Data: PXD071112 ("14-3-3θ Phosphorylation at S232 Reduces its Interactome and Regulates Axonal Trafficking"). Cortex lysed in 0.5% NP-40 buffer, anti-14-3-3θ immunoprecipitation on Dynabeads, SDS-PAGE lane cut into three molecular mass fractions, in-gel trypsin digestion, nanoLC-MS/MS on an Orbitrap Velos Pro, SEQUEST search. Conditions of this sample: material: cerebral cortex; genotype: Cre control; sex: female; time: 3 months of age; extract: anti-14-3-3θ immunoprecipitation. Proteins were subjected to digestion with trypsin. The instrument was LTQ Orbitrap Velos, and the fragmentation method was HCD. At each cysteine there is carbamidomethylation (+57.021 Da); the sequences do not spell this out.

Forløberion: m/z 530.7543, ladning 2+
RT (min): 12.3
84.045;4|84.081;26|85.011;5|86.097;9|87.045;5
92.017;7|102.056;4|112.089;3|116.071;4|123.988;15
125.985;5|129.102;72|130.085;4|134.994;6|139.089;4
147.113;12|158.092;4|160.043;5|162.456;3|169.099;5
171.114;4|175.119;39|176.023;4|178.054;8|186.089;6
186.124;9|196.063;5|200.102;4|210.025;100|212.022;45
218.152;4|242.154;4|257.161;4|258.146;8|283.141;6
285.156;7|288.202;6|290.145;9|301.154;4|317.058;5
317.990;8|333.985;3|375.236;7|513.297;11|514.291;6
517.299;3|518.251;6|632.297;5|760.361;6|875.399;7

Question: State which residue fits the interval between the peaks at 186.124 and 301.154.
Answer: With a residue mass of 115.027, aspartate (D) matches the gap of 115.030.

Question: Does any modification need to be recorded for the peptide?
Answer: The answer is no.

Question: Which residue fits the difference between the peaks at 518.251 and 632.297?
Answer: The interval measures 114.046 and matches asparagine (N), residue mass 114.043.

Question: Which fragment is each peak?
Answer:
* 84.045 = immonium E-18
* 84.081 = immonium K-17
* 102.056 = immonium E
* 112.089 = immonium R-17
* 158.092 = y1-17
* 169.099 = b2-17
* 175.119 = y1
* 186.124 = b2
* 283.141 = b3-18
* 290.145 = y2
* 301.154 = b3
* 518.251 = y4
* 632.297 = y5
* 760.361 = y6
* 875.399 = y7

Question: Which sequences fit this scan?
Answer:
#1 GKDQNVEDR (0.99)

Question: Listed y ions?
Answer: y1, y2, y4, y5, y6 and y7.